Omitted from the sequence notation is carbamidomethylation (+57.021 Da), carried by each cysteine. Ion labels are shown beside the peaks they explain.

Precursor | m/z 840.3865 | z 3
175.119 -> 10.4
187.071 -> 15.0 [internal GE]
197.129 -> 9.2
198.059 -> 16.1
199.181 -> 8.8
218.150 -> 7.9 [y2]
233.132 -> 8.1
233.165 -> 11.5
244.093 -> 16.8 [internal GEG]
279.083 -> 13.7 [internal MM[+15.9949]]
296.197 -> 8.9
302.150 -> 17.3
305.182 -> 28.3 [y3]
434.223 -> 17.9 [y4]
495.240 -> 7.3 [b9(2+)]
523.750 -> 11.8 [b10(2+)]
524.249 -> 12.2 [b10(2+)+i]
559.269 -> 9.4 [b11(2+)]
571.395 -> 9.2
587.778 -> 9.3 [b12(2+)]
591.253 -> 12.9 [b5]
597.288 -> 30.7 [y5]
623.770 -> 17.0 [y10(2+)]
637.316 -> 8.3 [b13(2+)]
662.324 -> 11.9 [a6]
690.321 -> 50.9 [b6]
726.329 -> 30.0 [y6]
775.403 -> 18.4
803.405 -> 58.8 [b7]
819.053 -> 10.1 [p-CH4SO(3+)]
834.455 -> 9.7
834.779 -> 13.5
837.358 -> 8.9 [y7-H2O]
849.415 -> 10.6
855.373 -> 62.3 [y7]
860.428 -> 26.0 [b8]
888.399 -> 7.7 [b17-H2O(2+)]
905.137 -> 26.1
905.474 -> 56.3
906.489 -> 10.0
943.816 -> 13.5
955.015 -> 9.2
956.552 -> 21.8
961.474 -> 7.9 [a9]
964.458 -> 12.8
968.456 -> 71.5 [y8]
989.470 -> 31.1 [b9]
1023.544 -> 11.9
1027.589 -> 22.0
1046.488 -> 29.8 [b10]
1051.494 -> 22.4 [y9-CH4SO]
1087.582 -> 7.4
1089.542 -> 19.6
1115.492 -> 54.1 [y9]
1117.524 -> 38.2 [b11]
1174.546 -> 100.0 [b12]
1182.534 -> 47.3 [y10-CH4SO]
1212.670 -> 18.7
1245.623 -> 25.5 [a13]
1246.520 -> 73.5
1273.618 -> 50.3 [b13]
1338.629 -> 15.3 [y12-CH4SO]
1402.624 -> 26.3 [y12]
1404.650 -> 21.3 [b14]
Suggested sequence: DRDGFVLGEGAGVMM[+15.9949]LEEYESAK
Assignment confidence: confident, 98%
Lower-ranked matches: none found
Theoretical neutral mass: 2518.1356 Da
Precursor error: +0.8 ppm
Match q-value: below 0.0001
Taxon: Cupriavidus necator
Neutral mass: 2518.138 Da

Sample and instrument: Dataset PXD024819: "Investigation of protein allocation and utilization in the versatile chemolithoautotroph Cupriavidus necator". This one is from Cupriavidus necator H16. Proteins were proteolysed with trypsin. MS instrument: Q Exactive HF | fragmentation: HCD.